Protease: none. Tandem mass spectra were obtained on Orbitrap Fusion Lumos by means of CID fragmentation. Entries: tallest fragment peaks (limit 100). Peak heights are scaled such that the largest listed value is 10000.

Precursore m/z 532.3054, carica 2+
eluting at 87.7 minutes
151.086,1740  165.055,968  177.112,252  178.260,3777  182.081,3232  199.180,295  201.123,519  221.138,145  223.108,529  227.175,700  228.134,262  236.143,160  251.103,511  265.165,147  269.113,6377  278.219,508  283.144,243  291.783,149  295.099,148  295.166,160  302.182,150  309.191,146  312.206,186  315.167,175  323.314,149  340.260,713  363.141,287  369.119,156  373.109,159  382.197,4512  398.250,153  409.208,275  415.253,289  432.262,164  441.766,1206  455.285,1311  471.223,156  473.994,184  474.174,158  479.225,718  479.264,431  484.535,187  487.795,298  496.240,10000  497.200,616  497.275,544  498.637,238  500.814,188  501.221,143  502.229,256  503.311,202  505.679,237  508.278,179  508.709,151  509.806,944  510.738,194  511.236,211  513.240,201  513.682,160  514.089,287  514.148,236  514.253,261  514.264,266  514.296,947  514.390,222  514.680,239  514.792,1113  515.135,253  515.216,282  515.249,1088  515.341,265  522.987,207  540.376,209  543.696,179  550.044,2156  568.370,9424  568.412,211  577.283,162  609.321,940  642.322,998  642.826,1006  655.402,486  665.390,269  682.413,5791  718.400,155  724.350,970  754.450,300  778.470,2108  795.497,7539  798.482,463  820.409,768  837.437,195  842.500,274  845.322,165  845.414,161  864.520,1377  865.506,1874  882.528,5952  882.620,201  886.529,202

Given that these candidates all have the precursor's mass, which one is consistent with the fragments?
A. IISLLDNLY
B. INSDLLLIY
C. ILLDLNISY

C
b and y ions that find a matching peak: 8 for A, 5 for B and 14 for C.

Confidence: 0.99
Peak labels: 496.24 y4, 568.37 b5, 795.50 b7, 269.11 y2, 882.53 b8, 682.41 b6, 382.20 y3, 182.08 y1, 778.47 b7-17, 865.51 b8-17, 864.52 b8-18, 455.29 b4, 724.35 y6, 609.32 y5, 820.41 y7-17, 340.26 b3, 227.18 b2, 201.12 int. IS, 251.10 y2-18, 199.18 a2, 665.39 b6-17, 228.13 int. LN, 540.38 a5, 837.44 y7, 315.17 int. NIS